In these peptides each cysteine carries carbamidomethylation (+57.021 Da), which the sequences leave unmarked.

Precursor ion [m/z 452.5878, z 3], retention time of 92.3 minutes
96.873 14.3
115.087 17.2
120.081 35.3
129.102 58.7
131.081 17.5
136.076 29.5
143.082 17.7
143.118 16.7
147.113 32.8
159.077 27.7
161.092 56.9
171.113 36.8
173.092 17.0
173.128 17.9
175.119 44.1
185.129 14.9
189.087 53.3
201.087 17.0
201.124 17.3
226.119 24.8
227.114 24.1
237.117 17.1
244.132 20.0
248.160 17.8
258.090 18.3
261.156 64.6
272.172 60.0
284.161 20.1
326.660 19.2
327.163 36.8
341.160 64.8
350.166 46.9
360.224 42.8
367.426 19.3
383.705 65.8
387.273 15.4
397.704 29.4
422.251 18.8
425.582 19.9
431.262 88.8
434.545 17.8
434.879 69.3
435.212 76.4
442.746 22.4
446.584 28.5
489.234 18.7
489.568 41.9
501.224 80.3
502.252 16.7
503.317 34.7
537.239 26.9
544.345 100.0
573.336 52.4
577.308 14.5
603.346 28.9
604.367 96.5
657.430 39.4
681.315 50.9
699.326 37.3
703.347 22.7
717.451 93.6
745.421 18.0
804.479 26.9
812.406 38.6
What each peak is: y1 = 147.113, y2 = 261.156, y2^2 = 131.081, y3 = 360.224, y4 = 431.262, y5 = 544.345, y6 = 657.430, b4 = 501.224, b6 = 699.326, b6^2 = 350.166, b7 = 812.406, y1-H2O = 129.102, y2-NH3 = 244.132, b2-NH3 = 227.114, b6-H2O = 681.315, b6-H2O^2 = 341.160, b7-H2O^2 = 397.704, precursor-H2O^3 = 446.584
ID: SRPCPTLLAVNK
P(correct): 99%
Error: +1.8 ppm
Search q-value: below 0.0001
Precursor neutral mass: 1354.742 Da

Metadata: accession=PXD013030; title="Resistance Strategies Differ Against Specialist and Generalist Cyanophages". Sample details: organism: Synechococcus; treatment: cyanophage infection. Digested with trypsin. Instrument used: Q Exactive. Fragmentation used: HCD.